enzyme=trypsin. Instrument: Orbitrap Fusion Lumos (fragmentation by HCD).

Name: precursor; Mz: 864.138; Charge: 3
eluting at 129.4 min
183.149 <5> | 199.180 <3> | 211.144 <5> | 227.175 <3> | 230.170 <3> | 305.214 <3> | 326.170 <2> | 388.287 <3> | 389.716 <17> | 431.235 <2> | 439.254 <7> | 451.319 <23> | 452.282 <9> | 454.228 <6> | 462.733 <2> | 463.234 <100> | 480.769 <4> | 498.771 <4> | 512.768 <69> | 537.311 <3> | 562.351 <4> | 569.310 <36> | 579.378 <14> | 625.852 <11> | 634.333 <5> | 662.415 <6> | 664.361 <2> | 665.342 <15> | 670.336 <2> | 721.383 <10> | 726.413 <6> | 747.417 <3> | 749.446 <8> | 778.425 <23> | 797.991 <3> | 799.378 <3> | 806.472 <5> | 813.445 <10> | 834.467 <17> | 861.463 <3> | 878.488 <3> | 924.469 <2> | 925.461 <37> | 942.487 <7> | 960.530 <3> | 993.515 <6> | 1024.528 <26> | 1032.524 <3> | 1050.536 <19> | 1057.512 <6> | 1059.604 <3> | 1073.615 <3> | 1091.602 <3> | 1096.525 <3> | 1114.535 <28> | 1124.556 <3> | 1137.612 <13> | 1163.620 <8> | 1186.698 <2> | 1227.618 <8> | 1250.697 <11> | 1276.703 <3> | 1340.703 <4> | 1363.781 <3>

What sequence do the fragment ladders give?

The precursor at m/z 864.138, charge 3+, has a neutral mass of 2589.392 Da.

With water plus a proton (19.018) as the starting point, the y ladder from the C-terminus reads:
y1 451.319: +432.301 = K(+304.21)
y2 579.378: +128.059 = Q
y3 726.413: +147.035 = M(+15.99)
y4 813.445: +87.032 = S
y5 942.487: +129.042 = E
y6 1057.512: +115.025 = D
y7 1114.535: +57.023 = G
y8 1227.618: +113.083 = L/I
y9 1340.703: +113.085 = L/I
Gap from the last y ion to MH+: 1249.70 = an unresolved gap

Reading the b ions from the N-terminus, with a proton (1.007) as the start:
b? 665.342: +664.335 = an unresolved gap
b? 778.425: +113.083 = L/I
b? 925.461: +147.036 = M(+15.99)
b? 1024.528: +99.067 = V
b? 1137.612: +113.084 = L/I
b? 1250.697: +113.085 = L/I
b? 1363.781: +113.084 = L/I

The steps fix {664.335}LM(+15.99)VLLLLGDESM(+15.99)QK(+304.21), where a mass stands for residues that they leave open. L is written for L/I.

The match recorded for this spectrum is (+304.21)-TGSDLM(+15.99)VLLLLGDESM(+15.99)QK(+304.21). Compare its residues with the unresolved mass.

(+304.21)-TGSD accounts for the 664.335 gap (calc. 664.335).
Calculated mass 2589.389 Da; observed 2589.392 Da.

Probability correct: 99%
Interpreted peaks:
- 451.319: y1
- 579.378: y2
- 726.413: y3
- 813.445: y4
- 942.487: y5
- 1057.512: y6
- 1114.535: y7
- 1227.618: y8
- 1340.703: y9
- 665.342: b4
- 778.425: b5
- 925.461: b6
- 1024.528: b7
- 1137.612: b8
- 1250.697: b9
- 1363.781: b10
- 562.351: y2-NH3
- 662.415: y3-CH4SO
- 749.446: y4-CH4SO
- 878.488: y5-CH4SO
- 924.469: y5-H2O
- 463.234: y5-NH3++
- 993.515: y6-CH4SO
- 1050.536: y7-CH4SO
- 1096.525: y7-H2O
- 1163.620: y8-CH4SO
- 1276.703: y9-CH4SO
- 861.463: b6-CH4SO
- 960.530: b7-CH4SO
- 1073.615: b8-CH4SO
- 1186.698: b9-CH4SO
- 199.180: int. LL-CO
- 227.175: int. LL
- 305.214: whole tag